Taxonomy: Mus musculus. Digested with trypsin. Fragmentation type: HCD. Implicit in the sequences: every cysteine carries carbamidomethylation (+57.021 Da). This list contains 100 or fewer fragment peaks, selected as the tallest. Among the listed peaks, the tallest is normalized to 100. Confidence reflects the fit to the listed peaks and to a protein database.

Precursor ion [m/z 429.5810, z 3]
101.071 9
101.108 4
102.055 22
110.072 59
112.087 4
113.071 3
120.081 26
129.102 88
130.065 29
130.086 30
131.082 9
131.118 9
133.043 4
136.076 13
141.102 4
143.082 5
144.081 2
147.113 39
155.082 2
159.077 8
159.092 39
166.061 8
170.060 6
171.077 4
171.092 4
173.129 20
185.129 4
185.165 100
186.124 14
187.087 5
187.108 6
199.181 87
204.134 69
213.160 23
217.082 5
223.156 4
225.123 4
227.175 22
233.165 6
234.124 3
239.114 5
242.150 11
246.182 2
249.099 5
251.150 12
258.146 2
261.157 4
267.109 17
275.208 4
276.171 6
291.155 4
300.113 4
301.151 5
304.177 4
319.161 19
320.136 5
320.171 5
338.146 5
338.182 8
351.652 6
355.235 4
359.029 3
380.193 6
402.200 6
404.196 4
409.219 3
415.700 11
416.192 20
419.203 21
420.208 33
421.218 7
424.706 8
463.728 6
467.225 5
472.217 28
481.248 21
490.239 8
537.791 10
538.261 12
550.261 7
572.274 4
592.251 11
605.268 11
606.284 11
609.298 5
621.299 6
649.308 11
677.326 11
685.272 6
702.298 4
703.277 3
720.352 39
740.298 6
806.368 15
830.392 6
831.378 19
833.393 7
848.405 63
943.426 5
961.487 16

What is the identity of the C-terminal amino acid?
Lysine, symbol K.

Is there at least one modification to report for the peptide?
No, none.

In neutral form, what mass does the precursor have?
The m/z less the proton mass (1.00728), all multiplied by 3, is 1285.721 Da.

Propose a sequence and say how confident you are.
VIIIQACRGEK
Reliability: 0.99
Could also be: none close

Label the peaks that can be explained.
147.113 = y1 | 649.308 = y5 | 720.352 = y6 | 848.405 = y7 | 424.706 = y7²⁺ | 961.487 = y8 | 481.248 = y8²⁺ | 537.791 = y9²⁺ | 213.160 = b2 | 129.102 = y1-H2O | 130.086 = y1-NH3 | 258.146 = y2-H2O | 830.392 = y7-H2O | 831.378 = y7-NH3 | 415.700 = y7-H2O²⁺ | 416.192 = y7-NH3²⁺ | 185.165 = a2 | 355.235 = internal IIQ | 101.071 = Imm-Q | 101.108 = Imm-K | 102.055 = Imm-E | 112.087 = Imm-R-NH3 | 133.043 = Imm-C(cam)